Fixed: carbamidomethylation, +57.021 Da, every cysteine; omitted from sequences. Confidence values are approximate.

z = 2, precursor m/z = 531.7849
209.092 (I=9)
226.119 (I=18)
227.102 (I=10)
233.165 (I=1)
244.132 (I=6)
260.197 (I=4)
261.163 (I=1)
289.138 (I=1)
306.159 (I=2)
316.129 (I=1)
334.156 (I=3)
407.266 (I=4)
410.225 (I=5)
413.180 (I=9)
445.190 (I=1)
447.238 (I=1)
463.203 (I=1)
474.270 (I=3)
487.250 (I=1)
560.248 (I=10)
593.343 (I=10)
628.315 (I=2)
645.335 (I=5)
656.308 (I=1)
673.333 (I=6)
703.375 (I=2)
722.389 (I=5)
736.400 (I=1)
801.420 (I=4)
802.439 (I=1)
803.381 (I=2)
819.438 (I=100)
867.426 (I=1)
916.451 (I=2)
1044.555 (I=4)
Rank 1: DKPEWFLK (high, 99%)
Calculated monoisotopic mass: 1061.5546 Da | Precursor error: +0.6 ppm | Matched intensity: 86% | Backbone bonds with an ion: 7 of 7
Ions assigned: y2 (260.197), y3 (407.266), y4 (593.343), y5 (722.389), y6 (819.438), y6²⁺ (410.225), y7²⁺ (474.270), b2 (244.132), b5 (656.308), b6 (803.381), b7 (916.451), y6-H2O (801.420), b2-H2O (226.119), b2-NH3 (227.102), int. WF-CO (306.159), int. EW (316.129), int. WF (334.156), int. PEW (413.180), int. WFL (447.238), int. PEWF (560.248), int. PEWFL (673.333)

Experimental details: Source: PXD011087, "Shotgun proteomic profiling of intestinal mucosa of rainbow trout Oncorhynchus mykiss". Sample origin: Oncorhynchus mykiss. Sample conditions: material: posterior intestinal mucosa; treatment: Yersinia ruckeri biotype 1 (CSF007-82) bath exposure; time: 3 days post exposure; extract: FASP tryptic digest. Digestion was done with trypsin. Instrument used: TripleTOF 5600.